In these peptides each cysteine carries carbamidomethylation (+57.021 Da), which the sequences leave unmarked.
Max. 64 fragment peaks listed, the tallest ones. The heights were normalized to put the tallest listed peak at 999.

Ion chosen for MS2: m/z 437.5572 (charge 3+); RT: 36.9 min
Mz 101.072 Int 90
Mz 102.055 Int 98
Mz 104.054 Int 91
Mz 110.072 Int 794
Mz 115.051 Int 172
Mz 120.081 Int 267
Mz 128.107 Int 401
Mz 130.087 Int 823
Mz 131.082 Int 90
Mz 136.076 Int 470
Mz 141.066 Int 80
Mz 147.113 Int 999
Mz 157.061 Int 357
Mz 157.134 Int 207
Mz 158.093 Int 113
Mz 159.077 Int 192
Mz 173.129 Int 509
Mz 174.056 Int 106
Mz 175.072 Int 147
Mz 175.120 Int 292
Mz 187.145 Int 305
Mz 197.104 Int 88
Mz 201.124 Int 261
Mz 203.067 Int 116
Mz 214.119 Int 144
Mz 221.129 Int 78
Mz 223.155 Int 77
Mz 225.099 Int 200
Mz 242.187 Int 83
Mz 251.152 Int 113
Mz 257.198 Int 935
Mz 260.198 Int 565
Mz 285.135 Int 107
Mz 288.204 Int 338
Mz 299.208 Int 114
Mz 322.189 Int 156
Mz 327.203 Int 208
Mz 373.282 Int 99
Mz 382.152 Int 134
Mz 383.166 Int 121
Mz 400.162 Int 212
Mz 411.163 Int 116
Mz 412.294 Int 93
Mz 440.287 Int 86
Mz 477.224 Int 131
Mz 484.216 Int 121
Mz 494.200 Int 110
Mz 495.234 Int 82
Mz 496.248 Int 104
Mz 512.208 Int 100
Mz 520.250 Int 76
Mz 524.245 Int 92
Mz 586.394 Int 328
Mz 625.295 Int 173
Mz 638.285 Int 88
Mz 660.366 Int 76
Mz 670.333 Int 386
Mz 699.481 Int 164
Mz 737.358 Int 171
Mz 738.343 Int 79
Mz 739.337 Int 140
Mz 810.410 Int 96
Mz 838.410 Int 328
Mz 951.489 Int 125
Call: YREAMSVADLR
Certainty: 0.90
Runners-up: none
Mods: none
Molecular formula: C55H91N17O18S
Calculated mass: 1309.6449 Da
Mass error: +3.7 ppm
Bond coverage: 5 of 10
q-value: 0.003
Residues the ladder does not order: Y1-R2, E3-A4, S6-D9
Peak identities: 102.055: imm. E | 104.054: imm. M | 136.076: imm. Y | 158.093: y_1-NH3 | 175.120: y_1 | 288.204: y_2 | 496.248: y_9++ | 520.250: b_4 | 660.366: y_6

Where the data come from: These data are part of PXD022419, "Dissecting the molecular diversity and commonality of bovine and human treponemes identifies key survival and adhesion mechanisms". Digestion: trypsin. The data come from Q Exactive.